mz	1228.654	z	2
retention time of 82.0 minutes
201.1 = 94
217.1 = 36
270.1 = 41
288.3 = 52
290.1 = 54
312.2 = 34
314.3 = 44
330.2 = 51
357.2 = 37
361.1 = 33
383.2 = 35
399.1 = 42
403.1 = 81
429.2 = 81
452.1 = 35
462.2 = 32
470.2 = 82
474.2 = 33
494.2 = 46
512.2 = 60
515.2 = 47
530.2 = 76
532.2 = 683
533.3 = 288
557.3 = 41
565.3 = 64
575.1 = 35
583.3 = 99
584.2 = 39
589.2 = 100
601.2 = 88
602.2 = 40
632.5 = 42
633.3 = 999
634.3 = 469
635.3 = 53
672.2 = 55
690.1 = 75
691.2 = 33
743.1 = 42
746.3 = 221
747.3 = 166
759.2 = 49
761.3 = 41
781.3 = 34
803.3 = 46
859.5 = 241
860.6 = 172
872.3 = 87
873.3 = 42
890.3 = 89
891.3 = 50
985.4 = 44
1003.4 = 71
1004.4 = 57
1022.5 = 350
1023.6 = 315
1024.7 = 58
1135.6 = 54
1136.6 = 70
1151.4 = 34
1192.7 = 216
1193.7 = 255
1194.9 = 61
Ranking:
- SLLDTAC[Carbamidomethyl]ELFNGIYLITPFLR: 0.99
PTMs: carbamidomethylation on C7 | Formula: C114H178N26O32S | Monoisotopic mass: 2455.2821 Da | Bond coverage: 16 of 20 | From protein: Bifunctional homocysteine S-methyltransferase/5,10-methylenetetrahydrofolate reductase (yitJ, O06745) | Protein positions: 568-588 | Taxon: Bacillus subtilis
Assigned peaks: 201.1 b(2); 270.1 y(2)-H2O; 288.3 y(2); 314.3 b(3); 429.2 b(4); 512.2 b(5)-H2O; 515.2 y(4)-NH3; 530.2 b(5); 532.2 y(4); 533.3 y(4) 13C; 583.3 b(6)-H2O; 601.2 b(6); 602.2 b(6) 13C; 633.3 y(5); 634.3 y(5) 13C; 746.3 y(6); 761.3 b(7); 859.5 y(7); 860.6 y(7) 13C; 872.3 b(8)-H2O; 873.3 b(8)-H2O 13C; 890.3 b(8); 891.3 b(8) 13C; 985.4 b(9)-H2O; 1003.4 b(9); 1022.5 y(8); 1135.6 y(9); 1192.7 y(10)

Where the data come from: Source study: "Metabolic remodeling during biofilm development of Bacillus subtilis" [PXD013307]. The sample was obtained from Bacillus subtilis subsp. subtilis NCIB 3610 = ATCC 6051 = DSM 10. Sample conditions: strain: NCIB 3610; material: pellicle biofilm cells; time: 28 h. Protease for the digest: trypsin. Fragmentation method: HCD. Fragment m/z values are accurate only to about 0.5.